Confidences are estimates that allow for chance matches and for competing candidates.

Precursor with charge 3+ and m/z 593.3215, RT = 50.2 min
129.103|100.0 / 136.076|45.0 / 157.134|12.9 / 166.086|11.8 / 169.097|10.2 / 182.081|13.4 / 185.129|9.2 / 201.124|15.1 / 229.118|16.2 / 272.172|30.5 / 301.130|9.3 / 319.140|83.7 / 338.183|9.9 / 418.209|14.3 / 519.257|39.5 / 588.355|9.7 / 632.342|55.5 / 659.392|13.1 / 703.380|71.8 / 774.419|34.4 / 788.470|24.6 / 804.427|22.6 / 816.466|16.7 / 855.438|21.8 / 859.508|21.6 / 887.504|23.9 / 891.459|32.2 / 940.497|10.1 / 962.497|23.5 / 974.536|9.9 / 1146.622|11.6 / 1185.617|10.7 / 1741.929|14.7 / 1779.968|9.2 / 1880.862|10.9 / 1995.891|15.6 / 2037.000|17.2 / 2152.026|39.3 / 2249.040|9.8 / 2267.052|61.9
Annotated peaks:
y2: 319.140
b6: 703.380
y5: 632.342
immonium Y: 136.076
y4: 519.257
y8: 891.459
a7: 788.470
b8: 887.504
y9: 962.497
y7: 804.427
a8: 859.508
b7: 816.466
b2: 229.118
a2: 201.124
y3: 418.209
y1: 182.081
IA-CO internal: 157.134
b11: 1146.622
TVH internal: 338.183
b9: 974.536
y2-H2O: 301.130
IA internal: 185.129
Proposed peptide: IDKKSMIASTAITVHY
Conf.: confident, 99%
PTMs: none; Elemental formula: C79H132N20O24S; Precursor mass error: -1.0 ppm; Bonds covered: 10 of 15; Order not fixed by the main ion series: I1-D2, K3-M6, T10-A11

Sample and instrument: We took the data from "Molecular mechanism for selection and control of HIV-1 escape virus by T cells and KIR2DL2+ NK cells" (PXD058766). The study covers Homo sapiens and Human immunodeficiency virus 1. Experimental condition: strain: CD4.221-C*12:02; material: B lymphoblastoid cells; treatment: HIV-1 NL4-3 PolV472A infection; genotype: virus Pol V472A mutant; time: 3 days post infection; extract: HLA class I peptides (W6/32 immunoprecipitation); fraction: even fraction pool. Digestion protocol: none (no protease). Instrument used: Q Exactive HF.